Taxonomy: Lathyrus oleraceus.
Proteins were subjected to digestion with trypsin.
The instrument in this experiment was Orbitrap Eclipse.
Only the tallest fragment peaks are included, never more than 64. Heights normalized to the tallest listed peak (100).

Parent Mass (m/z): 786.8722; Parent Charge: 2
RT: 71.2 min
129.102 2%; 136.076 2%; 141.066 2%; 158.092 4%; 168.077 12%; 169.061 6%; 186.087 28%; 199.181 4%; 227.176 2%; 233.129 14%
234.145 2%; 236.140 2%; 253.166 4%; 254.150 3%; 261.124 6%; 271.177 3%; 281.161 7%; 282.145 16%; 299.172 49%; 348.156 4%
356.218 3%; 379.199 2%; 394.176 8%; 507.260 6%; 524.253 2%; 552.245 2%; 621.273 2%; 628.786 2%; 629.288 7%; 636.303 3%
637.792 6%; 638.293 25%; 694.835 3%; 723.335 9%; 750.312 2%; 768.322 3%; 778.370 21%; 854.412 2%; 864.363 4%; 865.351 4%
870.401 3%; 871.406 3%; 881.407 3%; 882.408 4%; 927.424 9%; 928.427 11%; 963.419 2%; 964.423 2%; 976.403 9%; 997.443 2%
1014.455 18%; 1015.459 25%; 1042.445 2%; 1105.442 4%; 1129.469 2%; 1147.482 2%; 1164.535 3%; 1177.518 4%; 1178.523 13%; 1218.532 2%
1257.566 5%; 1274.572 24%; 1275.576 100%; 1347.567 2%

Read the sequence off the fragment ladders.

Since the precursor at m/z 786.8722 has charge 2+, its neutral mass is 1571.730 Da.

y ions in order from the C-terminus, measured from water plus a proton (19.018):
y2 234.145: +215.127 = tentatively K + S, order unknown
y3 394.176: +160.031 = C(+57.02)
y4 507.260: +113.084 = L/I
y5 636.303: +129.043 = E
y6 723.335: +87.032 = S
y7 870.401: +147.066 = F
y8 927.424: +57.023 = G
y9 1014.455: +87.031 = S
y10 1177.518: +163.063 = Y
y11 1274.572: +97.054 = P
Gap between the last y ion and the whole peptide (MH+): 298.17 = a gap that this step does not resolve

b series | from N-terminus | start H+ (1.007):
b2 186.087: +185.080 = tentatively A + N, or G + Q, order unknown
b3 299.172: +113.085 = L/I

Sequence with mass gaps: [gap 185.080]LPYSGFSELC[Carbamidomethyl][gap 215.127]. L stands for leucine or isoleucine, which have the same mass.

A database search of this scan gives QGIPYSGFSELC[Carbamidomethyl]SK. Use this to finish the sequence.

Gap 185.080 -> QG (185.080)
Gap 215.127 -> SK (215.127)
Whole peptide: calculated 1571.729 Da, measured 1571.730.

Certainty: firm, 99%
Identified fragments: y(1)-H2O = 129.102, Imm-Y = 136.076, a(2) = 158.092, b(2)-H2O = 168.077, b(2)-NH3 = 169.061, b(2) = 186.087, PY-CO internal = 233.129, y(2) = 234.145, PY internal = 261.124, a(3) = 271.177, b(3)-H2O = 281.161, b(3)-NH3 = 282.145, b(3) = 299.172, PYS internal = 348.156, b(4)-NH3 = 379.199, y(3) = 394.176, y(4) = 507.260, PYSGF internal = 552.245, y(11)-H2O^2+ = 628.786, b(6)-NH3 = 629.288, y(5) = 636.303, y(11)^2+ = 637.792, y(6) = 723.335, y(7) = 870.401, y(8) = 927.424, y(9) = 1014.455, y(10) = 1177.518, y(11) = 1274.572